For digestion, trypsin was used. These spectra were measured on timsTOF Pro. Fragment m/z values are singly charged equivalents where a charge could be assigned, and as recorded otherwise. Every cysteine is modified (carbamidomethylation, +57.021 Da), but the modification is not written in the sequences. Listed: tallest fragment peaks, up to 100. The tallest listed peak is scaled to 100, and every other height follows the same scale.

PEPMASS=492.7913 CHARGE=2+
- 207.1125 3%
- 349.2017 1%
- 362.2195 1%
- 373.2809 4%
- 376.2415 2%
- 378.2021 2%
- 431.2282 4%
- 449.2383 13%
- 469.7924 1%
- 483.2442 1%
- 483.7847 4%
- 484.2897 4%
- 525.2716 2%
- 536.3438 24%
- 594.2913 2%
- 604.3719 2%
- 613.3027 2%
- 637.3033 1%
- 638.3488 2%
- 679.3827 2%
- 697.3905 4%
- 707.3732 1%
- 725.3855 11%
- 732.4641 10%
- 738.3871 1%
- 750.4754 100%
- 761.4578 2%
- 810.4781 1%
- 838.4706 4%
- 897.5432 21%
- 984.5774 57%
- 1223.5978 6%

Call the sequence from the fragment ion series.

Converting the precursor at m/z 492.7913 (2+) to neutral mass gives 983.568 Da.

Take water plus a proton (19.018) as the start and read the y series from the C-terminus:
y 373.2809: +354.2631 = a gap of unknown composition
y 536.3438: +163.0629 = Y
y 750.4754: +214.1316 = a gap (could be L/I + T, in either order)
y 897.5432: +147.0678 = F
Subtract the last y ion from the whole peptide (MH+): 87.03 = S

The b ladder begins at 1.007 (a proton) and is read from the N-terminus:
b 449.2383: +448.2310 = a gap of unknown composition
b 725.3855: +276.1472 = a gap (could be L/I + Y, in either order)
b 838.4706: +113.0851 = L/I
From the last b ion to the whole peptide (MH+, less water): 128.09 = K

Joining the ladders at b 725.3855 and y 373.2809: 113.08 = L/I

Reading, N- to C-terminus: SF[214.1316]YLLK (unresolved stretches are given as masses). L is written for L/I.

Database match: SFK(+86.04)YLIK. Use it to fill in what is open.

Gap 214.1316 -> K(+86.04) (214.132)
Calculated mass 983.569 Da; observed 983.568 Da.

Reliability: good, 90%
Annotated peaks:
| m/z | ion |
|---|---|
| 750.4754 | y5+ |
| 984.5774 | prec+ |
| 536.3438 | y4+ |
| 897.5432 | y6+ |
| 449.2383 | b3+ |
| 725.3855 | b5+ |
| 373.2809 | y3+ |
| 697.3905 | a5+ |
| 838.4706 | b6+ |
| 483.7847 | prec-H2O++ |
| 431.2282 | b3-H2O+ |
| 207.1125 | a2+ |
| 604.3719 | int(K(+86.04)YLI) |
| 525.2716 | int(FK(+86.04)Y) |
| 378.2021 | int(K(+86.04)Y) |
| 594.2913 | b4-H2O+ |
| 707.3732 | b5-H2O+ |
| 810.4781 | a6+ |